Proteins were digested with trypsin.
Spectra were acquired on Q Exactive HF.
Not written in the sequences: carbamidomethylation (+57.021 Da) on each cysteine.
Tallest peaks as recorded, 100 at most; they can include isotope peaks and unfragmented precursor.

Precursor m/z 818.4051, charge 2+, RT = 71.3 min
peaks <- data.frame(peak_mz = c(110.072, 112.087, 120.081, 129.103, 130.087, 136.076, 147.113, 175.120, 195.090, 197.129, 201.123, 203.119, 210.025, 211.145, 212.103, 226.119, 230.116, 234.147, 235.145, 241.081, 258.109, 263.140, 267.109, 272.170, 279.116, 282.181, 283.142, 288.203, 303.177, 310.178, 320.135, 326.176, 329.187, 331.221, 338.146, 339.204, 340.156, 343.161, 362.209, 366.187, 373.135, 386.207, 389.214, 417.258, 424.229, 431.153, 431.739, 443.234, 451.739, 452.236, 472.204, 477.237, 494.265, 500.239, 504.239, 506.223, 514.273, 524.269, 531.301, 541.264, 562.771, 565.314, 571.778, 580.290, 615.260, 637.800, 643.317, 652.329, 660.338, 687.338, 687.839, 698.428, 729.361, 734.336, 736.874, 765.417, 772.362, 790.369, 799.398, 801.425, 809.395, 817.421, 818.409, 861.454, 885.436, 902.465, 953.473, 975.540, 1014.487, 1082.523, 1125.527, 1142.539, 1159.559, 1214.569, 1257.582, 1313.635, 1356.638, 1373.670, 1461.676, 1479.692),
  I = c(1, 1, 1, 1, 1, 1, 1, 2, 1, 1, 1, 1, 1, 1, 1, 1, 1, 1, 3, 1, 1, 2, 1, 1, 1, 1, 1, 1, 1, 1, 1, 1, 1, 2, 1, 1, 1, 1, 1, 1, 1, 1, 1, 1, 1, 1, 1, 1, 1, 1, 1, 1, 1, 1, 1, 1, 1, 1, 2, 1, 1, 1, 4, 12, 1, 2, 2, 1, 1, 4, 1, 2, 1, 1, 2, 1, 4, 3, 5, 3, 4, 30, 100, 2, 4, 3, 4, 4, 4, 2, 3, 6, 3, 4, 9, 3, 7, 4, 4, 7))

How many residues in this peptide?
It has 13 residues.

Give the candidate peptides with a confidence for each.
YVVDQEIEEAERR (near certain)

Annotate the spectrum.
R-NH3 immonium 112.087, Y immonium 136.076, y1 175.120, int(QE-CO) 230.116, a2 235.145, int(QE) 258.109, b2 263.140, y2 331.221, int(VDQ) 343.161, b3 362.209, int(DQE) 373.135, y3-NH3 443.234, y7++ 451.739, int(VDQE) 472.204, b4 477.237, int(QEIE) 500.239, y4-NH3 514.273, y4 531.301, y9-NH3++ 571.778, y9++ 580.290, y10++ 637.800, y5-NH3 643.317, y5 660.338, y11++ 687.338, y11++ isotope 687.839, b6 734.336, y12++ 736.874, y6-NH3 772.362, precursor-H2O++ 809.395, precursor++ 818.409, y7-NH3 885.436, y7 902.465, y8-NH3 1014.487, y9-NH3 1142.539, y10-NH3 1257.582, y11-NH3 1356.638, y11 1373.670, b12 1461.676

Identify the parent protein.
Megakaryocyte stimulating factor, putative (BN1205_048125, A0A0F7V1J1, Toxoplasma gondii), residues 330 to 342; number of other genes with the same peptide: 1.

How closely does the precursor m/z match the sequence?
That is an error of +3.4 ppm, since the calculated m/z is 818.4023.

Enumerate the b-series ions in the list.
b2, b3, b4, b6 and b12.

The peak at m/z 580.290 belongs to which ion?
m/z 580.290 corresponds to y9++, i.e. the last 9 residues (QEIEEAERR), charge 2+.